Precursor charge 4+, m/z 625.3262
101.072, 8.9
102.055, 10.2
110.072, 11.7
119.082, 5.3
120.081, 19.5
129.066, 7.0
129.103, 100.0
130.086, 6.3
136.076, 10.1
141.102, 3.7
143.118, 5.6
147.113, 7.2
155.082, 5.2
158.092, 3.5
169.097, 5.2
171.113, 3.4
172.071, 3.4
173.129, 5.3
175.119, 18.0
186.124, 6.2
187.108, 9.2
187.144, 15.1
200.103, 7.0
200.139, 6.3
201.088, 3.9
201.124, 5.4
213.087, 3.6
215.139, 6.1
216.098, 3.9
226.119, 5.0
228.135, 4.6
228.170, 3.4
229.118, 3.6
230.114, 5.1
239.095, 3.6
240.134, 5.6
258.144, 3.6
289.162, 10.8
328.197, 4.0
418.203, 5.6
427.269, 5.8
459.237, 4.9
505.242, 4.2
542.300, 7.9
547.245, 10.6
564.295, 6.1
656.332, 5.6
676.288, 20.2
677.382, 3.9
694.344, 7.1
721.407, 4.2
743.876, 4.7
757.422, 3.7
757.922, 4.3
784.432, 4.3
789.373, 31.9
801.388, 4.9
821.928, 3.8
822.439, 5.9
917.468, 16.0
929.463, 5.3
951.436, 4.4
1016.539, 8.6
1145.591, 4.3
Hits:
1) KGAAVDGGKLDVGNAEVKLEEENR	near certain
Monoisotopic mass: 2497.2772 Da
Share of listed intensity explained: 52%
Protein match: B-cell receptor-associated protein 31 (BCAP31, P51572)
Position in protein: 159-182
Peak assignments: y6 789.373, y5 676.288, b3-H2O++ 120.081, y1 175.119, y7 917.468, y2 289.162, y4 547.245, imm(E) 102.055, internal GA-CO 101.072, y8 1016.539, b6 542.300, y12++ 694.344, internal GAA 200.103, internal GA 129.066, b2 186.124, y9-H2O++ 564.295, b5 427.269, b8 656.332, y3 418.203, b3-NH3 240.134, internal AV-CO 143.118, internal LD-CO 201.124, b2-NH3 169.097, y14++ 801.388, y7++ 459.237, y13++ 743.876, y9 1145.591, b9 784.432, b4 328.197, internal AE 201.088, internal LD 229.118, y1-NH3 158.092, internal VK 228.170, internal AV 171.113, internal GN 172.071

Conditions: Organism(s): Homo sapiens. Sample conditions: material: peripheral blood mononuclear cells; treatment: untreated control; extract: nuclear proteins; method: Q Exactive LC-MS/MS. enzyme=trypsin. MS2 fragmentation method: HCD.